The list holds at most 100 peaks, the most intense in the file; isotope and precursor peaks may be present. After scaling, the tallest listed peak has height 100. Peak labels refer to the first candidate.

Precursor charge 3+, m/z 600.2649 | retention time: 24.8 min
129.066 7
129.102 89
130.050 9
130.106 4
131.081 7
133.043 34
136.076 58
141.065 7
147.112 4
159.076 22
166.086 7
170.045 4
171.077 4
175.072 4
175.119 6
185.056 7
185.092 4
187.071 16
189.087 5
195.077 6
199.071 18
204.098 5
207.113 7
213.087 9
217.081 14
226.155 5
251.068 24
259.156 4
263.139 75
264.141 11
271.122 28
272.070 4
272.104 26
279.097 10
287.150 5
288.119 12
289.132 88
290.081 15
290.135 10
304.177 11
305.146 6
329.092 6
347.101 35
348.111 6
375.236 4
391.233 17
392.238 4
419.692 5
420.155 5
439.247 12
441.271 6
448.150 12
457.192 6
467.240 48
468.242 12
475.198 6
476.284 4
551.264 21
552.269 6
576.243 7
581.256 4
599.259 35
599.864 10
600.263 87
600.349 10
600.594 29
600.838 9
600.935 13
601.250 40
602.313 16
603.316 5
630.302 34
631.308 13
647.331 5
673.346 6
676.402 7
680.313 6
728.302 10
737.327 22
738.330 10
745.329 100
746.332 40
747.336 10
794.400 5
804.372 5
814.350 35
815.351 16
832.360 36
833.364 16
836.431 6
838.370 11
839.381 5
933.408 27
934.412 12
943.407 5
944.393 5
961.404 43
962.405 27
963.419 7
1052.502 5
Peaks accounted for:
131.081: int. TG-CO
133.043: imm. C(cam)
136.076: imm. Y
141.065: int. TG-H2O
159.076: int. TG
166.086: y1
187.071: int. GE
189.087: int. SE-CO
199.071: int. SE-H2O
217.081: int. SE
226.155: int. KP
263.139: y2
264.141: y2 iso1
272.070: int. EC[Carbamidomethyl]-H2O
279.097: int. YD
287.150: b2-NH3
288.119: int. ETG
289.132: int. C[Carbamidomethyl]K
290.081: int. EC[Carbamidomethyl]
290.135: int. C[Carbamidomethyl]K iso1
304.177: b2
329.092: int. GEC[Carbamidomethyl]-H2O
347.101: int. GEC[Carbamidomethyl]
391.233: y3
392.238: y3 iso1
419.692: y7++
439.247: a3
448.150: int. TGEC[Carbamidomethyl]
467.240: b3
468.242: b3 iso1
475.198: int. GEC[Carbamidomethyl]K
551.264: y4
552.269: y4 iso1
600.263: parent+++
600.594: parent+++ iso1
630.302: b4
631.308: b4 iso1
680.313: y5
728.302: b5-NH3
737.327: y6
738.330: y6 iso1
745.329: b5
746.332: b5 iso1
747.336: b5 iso2
814.350: b6-H2O
815.351: b6-H2O iso1
832.360: b6
833.364: b6 iso1
838.370: y7
933.408: a7
934.412: a7 iso1
961.404: b7
962.405: b7 iso1
Best candidate: RFYYDSETGEC[Carbamidomethyl]KPF, 99%
PTMs: carbamidomethylation on C11
Precursor mass error: +3.4 ppm
Matched intensity: 71%
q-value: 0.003
Stretches of unproven order: R1-F2

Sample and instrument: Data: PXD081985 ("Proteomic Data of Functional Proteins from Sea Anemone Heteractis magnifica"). Sample details: organism: Heteractis magnifica; material: tentacle tissue. For digestion, trypsin was used. Mass spectrometer Q Exactive, fragmentation HCD.